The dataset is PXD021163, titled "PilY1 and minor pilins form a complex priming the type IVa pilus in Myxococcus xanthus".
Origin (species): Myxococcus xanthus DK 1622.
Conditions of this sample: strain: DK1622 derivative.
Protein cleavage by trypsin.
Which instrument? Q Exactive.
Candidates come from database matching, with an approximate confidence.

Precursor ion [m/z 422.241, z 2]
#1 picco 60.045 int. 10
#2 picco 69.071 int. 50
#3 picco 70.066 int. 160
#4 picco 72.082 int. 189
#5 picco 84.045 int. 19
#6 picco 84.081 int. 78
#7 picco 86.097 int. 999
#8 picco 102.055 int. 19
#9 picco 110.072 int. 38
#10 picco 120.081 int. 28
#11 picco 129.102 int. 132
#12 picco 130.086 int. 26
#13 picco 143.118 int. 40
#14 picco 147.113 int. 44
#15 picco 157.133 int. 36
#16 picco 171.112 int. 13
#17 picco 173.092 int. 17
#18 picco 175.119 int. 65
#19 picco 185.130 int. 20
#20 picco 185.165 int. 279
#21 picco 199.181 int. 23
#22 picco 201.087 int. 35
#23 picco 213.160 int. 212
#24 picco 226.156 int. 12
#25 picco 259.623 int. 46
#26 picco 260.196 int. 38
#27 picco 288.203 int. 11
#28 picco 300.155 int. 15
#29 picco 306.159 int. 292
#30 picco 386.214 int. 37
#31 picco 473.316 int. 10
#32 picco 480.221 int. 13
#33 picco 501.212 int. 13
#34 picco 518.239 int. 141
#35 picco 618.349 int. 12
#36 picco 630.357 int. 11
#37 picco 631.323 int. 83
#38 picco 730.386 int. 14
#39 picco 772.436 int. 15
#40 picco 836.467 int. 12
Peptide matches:
  LVIPDMR (95%)
Modifications: none | Formula: C37H66N10O10S | Calculated mass: 842.4684 Da | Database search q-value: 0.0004 | Precursor neutral mass: 842.467 Da | Order not fixed by the main ion series: P4-D5
Annotated peaks:
mz,ion
175.119,y1
306.159,y2
518.239,y4
259.623,y4²⁺
631.323,y5
730.386,y6
213.160,b2
501.212,y4-NH3
185.165,a2
70.066,Imm-P
72.082,Imm-V
86.097,Imm-L/I